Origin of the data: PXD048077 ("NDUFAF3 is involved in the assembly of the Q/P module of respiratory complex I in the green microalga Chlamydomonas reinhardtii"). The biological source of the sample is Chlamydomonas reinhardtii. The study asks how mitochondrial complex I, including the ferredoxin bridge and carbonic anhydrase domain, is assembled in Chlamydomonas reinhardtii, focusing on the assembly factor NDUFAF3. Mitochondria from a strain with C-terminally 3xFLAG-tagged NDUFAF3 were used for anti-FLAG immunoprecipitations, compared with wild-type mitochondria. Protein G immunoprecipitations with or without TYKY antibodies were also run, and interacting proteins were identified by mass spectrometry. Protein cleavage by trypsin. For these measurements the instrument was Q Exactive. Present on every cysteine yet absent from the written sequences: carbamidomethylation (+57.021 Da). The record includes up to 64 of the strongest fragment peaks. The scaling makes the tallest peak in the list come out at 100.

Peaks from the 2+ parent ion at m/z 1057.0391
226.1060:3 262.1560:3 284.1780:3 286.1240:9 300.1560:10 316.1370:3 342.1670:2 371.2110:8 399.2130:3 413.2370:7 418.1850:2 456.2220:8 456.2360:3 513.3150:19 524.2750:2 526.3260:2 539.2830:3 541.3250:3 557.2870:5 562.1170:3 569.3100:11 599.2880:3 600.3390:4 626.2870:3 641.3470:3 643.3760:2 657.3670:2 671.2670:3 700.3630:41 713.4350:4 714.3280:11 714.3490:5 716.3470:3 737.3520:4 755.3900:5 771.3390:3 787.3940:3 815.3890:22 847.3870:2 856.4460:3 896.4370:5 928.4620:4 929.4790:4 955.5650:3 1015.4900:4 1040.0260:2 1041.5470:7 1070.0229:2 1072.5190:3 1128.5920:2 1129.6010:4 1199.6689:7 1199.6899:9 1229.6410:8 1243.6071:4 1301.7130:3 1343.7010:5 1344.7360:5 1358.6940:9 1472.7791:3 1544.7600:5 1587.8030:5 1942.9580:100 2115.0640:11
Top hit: GIPGMLWETSLLDPEEGIR 99%
Mods: none; Precursor mass error: +3.6 ppm; Intensity explained: 56%; Bond coverage: 10 of 18; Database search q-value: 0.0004; Protein match: Citrate synthase (CHLRE_12g514750v5, A8JHC9); Organism: Chlamydomonas reinhardtii; Neutral mass: 2112.064 Da; Residues the ladder does not order: G1-I2, P3-M5, P14-R19
Labelled peaks: 1942.96 [y17], 700.36 [y6], 815.39 [y7], 569.31 [b6], 714.33 [int. PGMLWE], 300.16 [int. EGI], 1358.69 [y12], 286.12 [int. PGM], 456.22 [b5], 1229.64 [y11], 1041.55 [y9], 755.39 [b7], 1544.76 [y13], 928.46 [y8], 1072.52 [b10], 1128.59 [y10]